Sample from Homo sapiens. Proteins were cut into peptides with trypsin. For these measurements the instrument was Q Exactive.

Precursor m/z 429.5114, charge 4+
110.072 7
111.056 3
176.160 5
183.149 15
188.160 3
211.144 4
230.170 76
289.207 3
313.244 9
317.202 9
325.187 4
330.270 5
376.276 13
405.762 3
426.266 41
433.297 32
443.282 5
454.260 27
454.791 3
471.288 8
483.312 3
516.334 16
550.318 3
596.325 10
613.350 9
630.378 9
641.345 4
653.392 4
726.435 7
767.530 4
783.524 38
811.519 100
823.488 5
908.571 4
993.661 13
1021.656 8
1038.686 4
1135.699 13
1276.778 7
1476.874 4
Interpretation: (tmt)-SHK(tmt)PLNM(ox)GK(tmt)
Assignment confidence: 0.99
PTMs: a TMT 6/10/11-plex tag on the N-terminus, a TMT 6/10/11-plex tag on K3, oxidation on M7 and a TMT 6/10/11-plex tag on K9; Elemental formula: C67[13C]12H134N17[15N]3O19S; Precursor mass error: -0.2 ppm; Bond coverage: 8 of 8; Measured neutral mass: 1714.016 Da; Stretches of unproven order: none
Peak annotations:
110.072 → immonium H
183.149 → internal PL-CO
211.144 → internal PL
230.170 → cleaved tag
289.207 → a1
317.202 → b1
325.187 → internal PLN
376.276 → y1
426.266 → a2
433.297 → y2
454.260 → b2
454.791 → b4(2+)
516.334 → y3-CH4SO
630.378 → y4-CH4SO
783.524 → a3
811.519 → b3
908.571 → b4
993.661 → a5
1021.656 → b5
1135.699 → b6